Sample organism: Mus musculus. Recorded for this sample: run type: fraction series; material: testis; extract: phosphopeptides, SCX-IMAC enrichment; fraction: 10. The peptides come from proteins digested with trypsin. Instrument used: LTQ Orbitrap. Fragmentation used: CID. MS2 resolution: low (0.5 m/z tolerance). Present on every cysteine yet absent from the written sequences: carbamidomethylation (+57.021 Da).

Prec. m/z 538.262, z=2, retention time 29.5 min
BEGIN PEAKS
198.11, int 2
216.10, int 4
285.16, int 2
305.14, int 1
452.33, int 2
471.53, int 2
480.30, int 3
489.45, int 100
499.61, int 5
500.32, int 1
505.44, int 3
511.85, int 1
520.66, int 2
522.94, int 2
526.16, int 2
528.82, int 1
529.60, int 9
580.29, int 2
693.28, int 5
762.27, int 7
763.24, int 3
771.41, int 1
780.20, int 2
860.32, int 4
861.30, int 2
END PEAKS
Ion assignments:
198.11  b2-18
216.10  b2
285.16  b3-98
305.14  y3
489.45  parent-98^2
526.16  b5-98
693.28  y6
762.27  y7-98
763.24  y7-98+i
860.32  y7
861.30  y7+i
Best hit: SKS(ph)LQFTGK
P(correct): 0.75
Also possible: S(ph)KSLQFTGK (0.20)
Species: Mus musculus
Neutral mass: 1074.509 Da